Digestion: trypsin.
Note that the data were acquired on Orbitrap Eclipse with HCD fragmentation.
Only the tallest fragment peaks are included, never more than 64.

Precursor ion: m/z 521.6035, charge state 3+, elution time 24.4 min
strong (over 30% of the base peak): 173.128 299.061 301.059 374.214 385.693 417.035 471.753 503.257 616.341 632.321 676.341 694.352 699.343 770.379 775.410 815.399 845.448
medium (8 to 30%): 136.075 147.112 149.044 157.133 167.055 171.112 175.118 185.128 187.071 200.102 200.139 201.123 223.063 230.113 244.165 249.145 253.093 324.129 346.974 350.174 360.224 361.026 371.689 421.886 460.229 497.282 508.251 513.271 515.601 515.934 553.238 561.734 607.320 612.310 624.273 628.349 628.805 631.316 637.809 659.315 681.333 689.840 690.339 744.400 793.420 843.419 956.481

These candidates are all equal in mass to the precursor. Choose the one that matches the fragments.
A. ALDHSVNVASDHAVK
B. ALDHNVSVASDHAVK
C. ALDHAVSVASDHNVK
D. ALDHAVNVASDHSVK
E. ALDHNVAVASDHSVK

ALDHAVSVASDHNVK, listed as C.

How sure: near certain, 99%
Peak identities: 147.112: y1, 157.133: a2, 185.128: b2, 249.145: y4++, 324.129: int(DHA), 350.174: y6++, 360.224: y3, 385.693: y7++, 421.886: y12+++, 460.229: y13+++, 497.282: y4, 508.251: b5, 515.601: precursor-H2O+++, 515.934: precursor-H2O+++ iso1, 607.320: b6, 612.310: y5, 632.321: y12++, 659.315: b13++, 676.341: b7-H2O, 681.333: y6-H2O, 689.840: y13++, 690.339: y13++ iso1, 694.352: b7, 699.343: y6, 770.379: y7, 775.410: b8-H2O, 793.420: b8, 956.481: y9
Probably mixed in: TPTQLEGAAR/2 at m/z 522.28, with 175.118: y1, 374.214: y4, 503.257: y5, 616.341: y6, 744.400: y7, 845.448: y8